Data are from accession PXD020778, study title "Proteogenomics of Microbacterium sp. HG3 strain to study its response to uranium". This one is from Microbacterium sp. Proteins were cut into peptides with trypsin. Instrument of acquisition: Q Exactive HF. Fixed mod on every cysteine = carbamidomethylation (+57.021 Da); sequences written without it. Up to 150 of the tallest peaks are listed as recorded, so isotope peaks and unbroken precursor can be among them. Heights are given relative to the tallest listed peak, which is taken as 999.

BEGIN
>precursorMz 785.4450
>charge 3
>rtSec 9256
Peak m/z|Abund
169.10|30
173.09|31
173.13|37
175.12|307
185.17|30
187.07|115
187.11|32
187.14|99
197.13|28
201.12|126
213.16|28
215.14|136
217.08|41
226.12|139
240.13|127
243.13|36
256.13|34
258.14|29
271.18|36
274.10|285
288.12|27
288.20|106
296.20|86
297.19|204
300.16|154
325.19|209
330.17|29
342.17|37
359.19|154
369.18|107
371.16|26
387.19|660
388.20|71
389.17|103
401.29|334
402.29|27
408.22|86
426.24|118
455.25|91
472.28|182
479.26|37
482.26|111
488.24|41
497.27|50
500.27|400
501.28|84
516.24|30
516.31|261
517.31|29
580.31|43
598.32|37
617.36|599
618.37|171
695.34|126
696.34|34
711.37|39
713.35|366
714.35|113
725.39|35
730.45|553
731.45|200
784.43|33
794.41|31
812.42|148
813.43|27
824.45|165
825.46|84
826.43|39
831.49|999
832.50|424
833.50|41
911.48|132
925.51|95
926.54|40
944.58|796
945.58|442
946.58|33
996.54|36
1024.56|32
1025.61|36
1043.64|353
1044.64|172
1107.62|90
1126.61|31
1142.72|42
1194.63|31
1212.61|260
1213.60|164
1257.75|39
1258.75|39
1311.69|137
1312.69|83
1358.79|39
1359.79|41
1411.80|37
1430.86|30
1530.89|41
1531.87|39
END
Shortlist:
- LSGEIPAGVTATDVVLTITDLLR (0.99)
Mods: none; Molecular formula: C104H180N26O35; Calculated monoisotopic mass: 2353.3104 Da; Mass error: +1.2 ppm; Bond coverage: 19 of 22; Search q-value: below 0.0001; Precursor neutral mass: 2353.313 Da
Peak assignments:
int PA: 169.10
int TA: 173.09
a2: 173.13
y1: 175.12
int VL-CO: 185.17
int GE: 187.07
int LT-CO: 187.14
int LT-H2O: 197.13
b2: 201.12
int VL: 213.16
int LT: 215.14
int TD: 217.08
int PAG: 226.12
b3-H2O: 240.13
int EI: 243.13
b3: 258.14
y2-NH3: 271.18
int SGE: 274.10
y2: 288.20
int GEI: 300.16
int PAGV: 325.19
int ITD: 330.17
a4: 359.19
b4-H2O: 369.18
b4: 387.19
int TATD: 389.17
y3: 401.29
y3 M+1: 402.29
int PAGVT: 426.24
a5: 472.28
b5-H2O: 482.26
int PAGVTA: 497.27
b5: 500.27
b5 M+1: 501.28
y4: 516.31
y4 M+1: 517.31
y5: 617.36
y5 M+1: 618.37
b8: 725.39
y6: 730.45
y6 M+1: 731.45
b9: 824.45
b9 M+1: 825.46
y7: 831.49
y7 M+1: 832.50
y7 M+2: 833.50
b10: 925.51
y8: 944.58
y8 M+1: 945.58
y8 M+2: 946.58
b11: 996.54
y9: 1043.64
y9 M+1: 1044.64
y10: 1142.72
b13: 1212.61
y11: 1257.75
y11 M+1: 1258.75
b14: 1311.69
b14 M+1: 1312.69
y12: 1358.79
y12 M+1: 1359.79
y14: 1530.89